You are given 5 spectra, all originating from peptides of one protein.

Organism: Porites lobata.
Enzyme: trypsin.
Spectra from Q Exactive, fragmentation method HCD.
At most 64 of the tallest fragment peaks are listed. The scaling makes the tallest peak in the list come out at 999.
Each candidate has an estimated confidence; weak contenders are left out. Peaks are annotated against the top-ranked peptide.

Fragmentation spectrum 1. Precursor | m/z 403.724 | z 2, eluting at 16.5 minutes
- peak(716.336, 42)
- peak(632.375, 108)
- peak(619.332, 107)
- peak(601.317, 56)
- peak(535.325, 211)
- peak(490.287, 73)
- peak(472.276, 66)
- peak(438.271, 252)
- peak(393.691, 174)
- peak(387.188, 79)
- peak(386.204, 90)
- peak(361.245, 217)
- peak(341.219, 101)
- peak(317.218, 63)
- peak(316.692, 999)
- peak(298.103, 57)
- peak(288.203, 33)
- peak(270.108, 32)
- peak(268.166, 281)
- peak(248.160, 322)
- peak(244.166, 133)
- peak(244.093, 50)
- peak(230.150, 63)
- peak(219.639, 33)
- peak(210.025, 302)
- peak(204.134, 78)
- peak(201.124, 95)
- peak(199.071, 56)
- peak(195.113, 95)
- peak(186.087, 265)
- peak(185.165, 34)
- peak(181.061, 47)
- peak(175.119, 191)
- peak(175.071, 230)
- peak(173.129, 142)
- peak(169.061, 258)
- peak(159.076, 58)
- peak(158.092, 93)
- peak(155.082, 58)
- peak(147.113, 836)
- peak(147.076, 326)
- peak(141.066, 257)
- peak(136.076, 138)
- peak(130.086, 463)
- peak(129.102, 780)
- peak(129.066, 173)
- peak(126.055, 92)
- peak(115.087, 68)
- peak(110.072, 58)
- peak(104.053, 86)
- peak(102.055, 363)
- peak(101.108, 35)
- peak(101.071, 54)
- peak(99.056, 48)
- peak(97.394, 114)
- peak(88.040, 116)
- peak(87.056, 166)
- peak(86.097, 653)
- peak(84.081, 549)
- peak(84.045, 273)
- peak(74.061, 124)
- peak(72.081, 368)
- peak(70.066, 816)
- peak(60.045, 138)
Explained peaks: 147.113 = y1, 244.166 = y2, 341.219 = y3, 438.271 = y4, 219.639 = y4^2+, 535.325 = y5, 268.166 = y5^2+, 632.375 = y6, 316.692 = y6^2+, 175.071 = b2, 129.102 = y1-H2O, 130.086 = y1-NH3, 60.045 = a1, 147.076 = a2, 70.066 = imm. P, 84.081 = imm. K-NH3, 101.108 = imm. K
Interpretation: SSPPPPPK (confidence 0.99)

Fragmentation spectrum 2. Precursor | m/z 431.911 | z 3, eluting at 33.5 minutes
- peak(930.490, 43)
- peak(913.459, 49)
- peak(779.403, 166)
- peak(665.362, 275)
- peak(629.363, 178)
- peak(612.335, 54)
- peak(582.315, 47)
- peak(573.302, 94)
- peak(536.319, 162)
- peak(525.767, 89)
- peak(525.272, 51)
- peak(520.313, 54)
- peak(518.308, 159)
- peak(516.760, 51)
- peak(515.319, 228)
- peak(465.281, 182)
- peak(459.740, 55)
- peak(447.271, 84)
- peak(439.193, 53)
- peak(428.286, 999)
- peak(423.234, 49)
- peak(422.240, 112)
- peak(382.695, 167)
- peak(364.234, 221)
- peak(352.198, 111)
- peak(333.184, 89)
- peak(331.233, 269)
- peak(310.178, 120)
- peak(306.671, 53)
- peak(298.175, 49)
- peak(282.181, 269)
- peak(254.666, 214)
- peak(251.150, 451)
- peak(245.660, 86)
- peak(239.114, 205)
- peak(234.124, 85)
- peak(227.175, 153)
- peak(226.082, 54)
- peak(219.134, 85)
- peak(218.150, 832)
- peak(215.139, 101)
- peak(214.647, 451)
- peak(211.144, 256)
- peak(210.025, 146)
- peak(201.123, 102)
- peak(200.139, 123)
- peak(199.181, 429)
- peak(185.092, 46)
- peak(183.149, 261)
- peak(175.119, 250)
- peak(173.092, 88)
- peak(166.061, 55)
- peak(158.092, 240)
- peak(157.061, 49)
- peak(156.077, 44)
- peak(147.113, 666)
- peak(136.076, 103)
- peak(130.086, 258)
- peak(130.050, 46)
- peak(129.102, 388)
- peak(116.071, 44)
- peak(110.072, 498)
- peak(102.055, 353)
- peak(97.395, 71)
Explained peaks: 147.113 = y1, 218.150 = y2, 331.233 = y3, 428.286 = y4, 214.647 = y4^2+, 515.319 = y5, 629.363 = y6, 930.490 = y9, 227.175 = b2, 364.234 = b3, 465.281 = b4, 536.319 = b5, 665.362 = b6, 333.184 = b6^2+, 779.403 = b7, 129.102 = y1-H2O, 130.086 = y1-NH3, 200.139 = y2-H2O, 201.123 = y2-NH3, 612.335 = y6-NH3, 306.671 = y6-NH3^2+, 913.459 = y9-NH3, 525.272 = y10-H2O^2+, 525.767 = y10-NH3^2+, 447.271 = b4-H2O, 518.308 = b5-H2O, 199.181 = a2, 173.092 = internal TA, 183.149 = internal PL-CO, 185.092 = internal SP, 211.144 = internal PL, 239.114 = internal HT, 251.150 = internal LH, 282.181 = internal PLA, 298.175 = internal SPL, 352.198 = internal LHT, 423.234 = internal LHTA, 439.193 = internal HTAE, 102.055 = imm. E, 110.072 = imm. H
Interpretation: LLHTAENSPLAK (confidence 0.99)

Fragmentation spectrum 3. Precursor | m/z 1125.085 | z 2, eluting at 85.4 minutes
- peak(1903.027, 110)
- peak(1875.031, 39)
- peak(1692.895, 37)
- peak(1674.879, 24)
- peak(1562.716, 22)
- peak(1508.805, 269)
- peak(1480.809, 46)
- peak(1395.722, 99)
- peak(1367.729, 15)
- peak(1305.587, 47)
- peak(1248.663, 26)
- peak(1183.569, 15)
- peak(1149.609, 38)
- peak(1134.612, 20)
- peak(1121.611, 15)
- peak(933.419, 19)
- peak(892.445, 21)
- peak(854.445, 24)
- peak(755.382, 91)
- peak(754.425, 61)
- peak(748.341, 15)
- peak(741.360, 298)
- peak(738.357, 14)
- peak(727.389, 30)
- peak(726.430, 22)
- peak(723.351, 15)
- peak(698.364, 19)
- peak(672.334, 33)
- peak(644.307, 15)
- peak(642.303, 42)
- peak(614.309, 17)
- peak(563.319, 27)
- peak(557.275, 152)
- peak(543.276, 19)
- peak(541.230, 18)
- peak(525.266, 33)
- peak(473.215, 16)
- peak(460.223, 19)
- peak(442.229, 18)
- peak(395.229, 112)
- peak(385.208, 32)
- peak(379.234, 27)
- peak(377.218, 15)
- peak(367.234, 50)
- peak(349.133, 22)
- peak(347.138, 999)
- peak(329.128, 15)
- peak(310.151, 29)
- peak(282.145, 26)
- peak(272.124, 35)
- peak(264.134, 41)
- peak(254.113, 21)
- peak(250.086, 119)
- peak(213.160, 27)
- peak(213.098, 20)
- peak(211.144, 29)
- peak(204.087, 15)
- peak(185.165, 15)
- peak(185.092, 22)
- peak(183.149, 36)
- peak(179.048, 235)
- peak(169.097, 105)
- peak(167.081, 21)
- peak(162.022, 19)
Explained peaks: 179.048 = y1, 250.086 = y2, 347.138 = y3, 460.223 = y4, 557.275 = y5, 644.307 = y6, 741.360 = y7, 854.445 = y8, 213.160 = b2, 754.425 = b6, 1134.612 = b9, 1248.663 = b10, 1395.722 = b11, 698.364 = b11^2+, 1508.805 = b12, 1692.895 = b14, 1903.027 = b16, 329.128 = y3-H2O, 723.351 = y7-H2O, 1674.879 = b14-H2O, 185.165 = a2, 726.430 = a6, 1367.729 = a11, 1480.809 = a12, 1875.031 = a16, 167.081 = internal PS-H2O, 169.097 = internal PA, 183.149 = internal IP-CO, 185.092 = internal PS, 211.144 = internal IP, 264.134 = internal PSP-H2O, 282.145 = internal PSP, 379.234 = internal PLPA, 395.229 = internal IPSP, 563.319 = internal PSPLPA, 642.303 = internal PPWNF, 755.382 = internal PPWNFI
Interpretation: VIIYQHPPWNFIPSPLPAC(cam) (confidence 0.99)

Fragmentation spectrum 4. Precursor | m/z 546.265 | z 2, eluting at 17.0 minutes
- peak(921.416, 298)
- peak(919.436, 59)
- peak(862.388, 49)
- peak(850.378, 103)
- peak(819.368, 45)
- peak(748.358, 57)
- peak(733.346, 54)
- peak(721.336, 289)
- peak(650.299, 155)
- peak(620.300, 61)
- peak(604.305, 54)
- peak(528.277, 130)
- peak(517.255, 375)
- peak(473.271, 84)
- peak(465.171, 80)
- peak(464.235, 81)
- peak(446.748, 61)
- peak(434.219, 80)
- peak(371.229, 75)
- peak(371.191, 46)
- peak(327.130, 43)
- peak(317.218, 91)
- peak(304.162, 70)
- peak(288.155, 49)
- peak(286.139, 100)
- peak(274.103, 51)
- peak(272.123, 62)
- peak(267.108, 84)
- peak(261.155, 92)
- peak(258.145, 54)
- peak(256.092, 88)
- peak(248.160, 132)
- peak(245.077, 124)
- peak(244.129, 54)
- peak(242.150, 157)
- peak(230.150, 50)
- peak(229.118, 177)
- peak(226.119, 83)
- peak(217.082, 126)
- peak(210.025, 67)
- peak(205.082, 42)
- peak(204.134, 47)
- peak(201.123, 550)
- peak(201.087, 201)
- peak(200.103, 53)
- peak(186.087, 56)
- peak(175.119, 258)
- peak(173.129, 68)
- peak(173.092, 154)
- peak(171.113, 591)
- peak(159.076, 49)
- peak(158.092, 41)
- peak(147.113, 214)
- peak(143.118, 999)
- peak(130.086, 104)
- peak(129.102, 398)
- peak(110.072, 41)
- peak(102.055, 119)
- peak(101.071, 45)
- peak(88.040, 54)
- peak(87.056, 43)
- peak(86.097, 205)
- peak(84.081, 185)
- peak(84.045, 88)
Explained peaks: 147.113 = y1, 248.160 = y2, 464.235 = y4, 650.299 = y6, 721.336 = y7, 850.378 = y8, 921.416 = y9, 171.113 = b2, 242.150 = b3, 371.191 = b4, 129.102 = y1-H2O, 130.086 = y1-NH3, 230.150 = y2-H2O, 143.118 = a2, 256.092 = internal GES-H2O, 272.123 = internal AEA, 274.103 = internal GES, 84.045 = imm. E-H2O, 84.081 = imm. K-NH3, 102.055 = imm. E
Interpretation: AVAEAGESETK (confidence 0.99)

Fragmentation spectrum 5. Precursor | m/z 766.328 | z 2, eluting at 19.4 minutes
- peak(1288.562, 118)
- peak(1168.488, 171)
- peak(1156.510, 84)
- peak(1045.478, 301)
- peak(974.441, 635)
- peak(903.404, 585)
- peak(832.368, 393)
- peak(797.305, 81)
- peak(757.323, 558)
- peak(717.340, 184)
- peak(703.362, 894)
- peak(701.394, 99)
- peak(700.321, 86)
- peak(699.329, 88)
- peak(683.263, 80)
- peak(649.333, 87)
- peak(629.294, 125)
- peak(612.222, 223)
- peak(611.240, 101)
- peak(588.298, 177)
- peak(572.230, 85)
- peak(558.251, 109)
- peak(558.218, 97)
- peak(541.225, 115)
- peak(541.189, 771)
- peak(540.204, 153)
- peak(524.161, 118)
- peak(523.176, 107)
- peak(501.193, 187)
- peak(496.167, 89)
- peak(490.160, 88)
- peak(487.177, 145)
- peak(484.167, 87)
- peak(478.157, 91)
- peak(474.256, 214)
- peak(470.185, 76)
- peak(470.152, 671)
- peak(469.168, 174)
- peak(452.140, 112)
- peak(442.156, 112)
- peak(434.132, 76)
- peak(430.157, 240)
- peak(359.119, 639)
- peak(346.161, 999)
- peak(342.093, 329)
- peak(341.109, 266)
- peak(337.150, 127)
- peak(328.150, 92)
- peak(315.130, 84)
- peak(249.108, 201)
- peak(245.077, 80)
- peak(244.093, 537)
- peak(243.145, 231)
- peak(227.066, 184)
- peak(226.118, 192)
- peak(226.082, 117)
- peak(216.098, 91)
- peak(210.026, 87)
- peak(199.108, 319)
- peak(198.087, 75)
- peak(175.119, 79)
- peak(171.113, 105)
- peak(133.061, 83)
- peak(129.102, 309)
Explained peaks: 249.108 = y2, 346.161 = y3, 474.256 = y4, 588.298 = y5, 717.340 = y6, 832.368 = y7, 903.404 = y8, 974.441 = y9, 1045.478 = y10, 1288.562 = y12, 244.093 = b2, 359.119 = b3, 487.177 = b4, 558.218 = b5, 328.150 = y3-H2O, 699.329 = y6-H2O, 700.321 = y6-NH3, 1156.510 = y11-NH3, 226.082 = b2-H2O, 227.066 = b2-NH3, 341.109 = b3-H2O, 342.093 = b3-NH3, 469.168 = b4-H2O, 470.152 = b4-NH3, 540.204 = b5-H2O, 541.189 = b5-NH3, 611.240 = b6-H2O, 612.222 = b6-NH3, 683.263 = b7-NH3, 797.305 = b8-H2O, 1168.488 = b11-H2O, 216.098 = a2, 757.323 = prec-H2O^2+, 171.113 = internal PT-CO, 199.108 = internal PT, 243.145 = internal NK, 245.077 = internal DE, 315.130 = internal DQA, 430.157 = internal DDQA
Interpretation: QDDQAAADENKPTE (confidence 0.99)

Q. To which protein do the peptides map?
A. Failed axon connections protein (PLOB_00025530, A0ABN8NQE3).

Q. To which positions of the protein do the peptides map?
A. QDDQAAADENKPTE (37-50), AVAEAGESETK (55-65), SSPPPPPK (68-75), VIIYQHPPWNFIPSPLPAC (76-94), LLHTAENSPLAK (265-276).

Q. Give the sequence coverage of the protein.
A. 64 of its 422 residues (15%).